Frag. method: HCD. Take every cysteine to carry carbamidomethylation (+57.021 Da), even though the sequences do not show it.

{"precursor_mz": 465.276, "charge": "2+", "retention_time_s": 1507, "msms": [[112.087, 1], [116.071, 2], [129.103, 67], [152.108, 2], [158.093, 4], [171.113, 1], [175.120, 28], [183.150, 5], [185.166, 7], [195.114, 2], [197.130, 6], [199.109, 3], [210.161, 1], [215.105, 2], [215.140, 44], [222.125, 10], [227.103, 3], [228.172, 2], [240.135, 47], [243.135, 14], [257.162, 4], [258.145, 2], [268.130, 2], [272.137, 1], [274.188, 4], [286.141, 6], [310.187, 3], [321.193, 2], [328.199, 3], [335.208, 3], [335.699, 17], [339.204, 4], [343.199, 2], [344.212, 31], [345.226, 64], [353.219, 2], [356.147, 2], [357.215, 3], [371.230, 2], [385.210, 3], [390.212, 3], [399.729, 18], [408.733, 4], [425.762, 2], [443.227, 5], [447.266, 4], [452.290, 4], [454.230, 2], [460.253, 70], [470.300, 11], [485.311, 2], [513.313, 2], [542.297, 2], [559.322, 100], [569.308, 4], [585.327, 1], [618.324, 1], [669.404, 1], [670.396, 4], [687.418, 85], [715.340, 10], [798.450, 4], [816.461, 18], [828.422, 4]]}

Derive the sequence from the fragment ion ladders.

The uncharged mass of the precursor at m/z 465.276 (2+) is 928.537 Da.

y-ion ladder, read starting at the C-terminus, from H2O plus a proton (19.018):
y1 175.120: +156.102 = R
y2 274.188: +99.068 = V
y3 345.226: +71.038 = A
y4 460.253: +115.027 = D
y5 559.322: +99.069 = V
y6 687.418: +128.096 = K
y7 816.461: +129.043 = E
Gap between the last y ion and the whole peptide (MH+): 113.08 = L/I

b ions, from the N-terminus, starting at a proton (1.007):
b2 243.135: +242.128 = maybe E + L/I, or K + N; order not shown
b3 371.230: +128.095 = K
b4 470.300: +99.070 = V
b5 585.327: +115.027 = D
Whole peptide (MH+, less water) minus the last b ion: 326.21 = residues not identified by this step

LEKVDAVR, calculated mass 928.534 Da, is the peptide that was matched. The ladders do not distinguish L from I.

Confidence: 0.99
Peak annotations: y1 at 175.120; y2 at 274.188; y3 at 345.226; y4 at 460.253; y5 at 559.322; y6 at 687.418; y6^2+ at 344.212; y7 at 816.461; y7^2+ at 408.733; b2 at 243.135; b3 at 371.230; b4 at 470.300; b5 at 585.327; y1-17 at 158.093; y2-17 at 257.162; y3-17 at 328.199; y4-17 at 443.227; y5-17 at 542.297; y6-18 at 669.404; y6-17 at 670.396; y6-18^2+ at 335.208; y6-17^2+ at 335.699; y7-18 at 798.450; y7-18^2+ at 399.729; b3-18 at 353.219; b4-18 at 452.290; a2 at 215.140; int. AV at 171.113; int. VD at 215.105; int. KV at 228.172; int. EK-18 at 240.135; int. EK at 258.145; int. VDA at 286.141; int. EKV-18 at 339.204; int. KVD at 343.199; int. EKV at 357.215; int. VDAV at 385.210; immonium R-17 at 112.087